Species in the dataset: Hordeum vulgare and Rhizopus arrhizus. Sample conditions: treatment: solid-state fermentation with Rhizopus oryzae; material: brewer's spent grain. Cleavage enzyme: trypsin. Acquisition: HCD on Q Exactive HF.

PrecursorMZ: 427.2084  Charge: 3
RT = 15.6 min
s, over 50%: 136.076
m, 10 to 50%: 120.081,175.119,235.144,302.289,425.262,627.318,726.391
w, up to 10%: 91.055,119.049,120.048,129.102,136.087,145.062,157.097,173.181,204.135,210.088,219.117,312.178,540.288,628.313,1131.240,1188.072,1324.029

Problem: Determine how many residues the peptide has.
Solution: It has 11 residues.

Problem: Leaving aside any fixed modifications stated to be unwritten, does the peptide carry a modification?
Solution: Yes, modified as follows: oxidation on M5.

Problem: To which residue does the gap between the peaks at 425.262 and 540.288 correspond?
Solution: Peak-to-peak difference 115.026; matches aspartate (D), residue mass 115.027.

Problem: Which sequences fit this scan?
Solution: YVGSM(ox)VSDIHR - 0.99

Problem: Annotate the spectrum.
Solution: y1 = 175.119 | y2 = 312.178 | y3 = 425.262 | y4 = 540.288 | y5 = 627.318 | y6 = 726.391 | a2 = 235.144 | internal VG-CO = 129.102 | internal GS = 145.062 | internal VG = 157.097 | imm(Y) = 136.076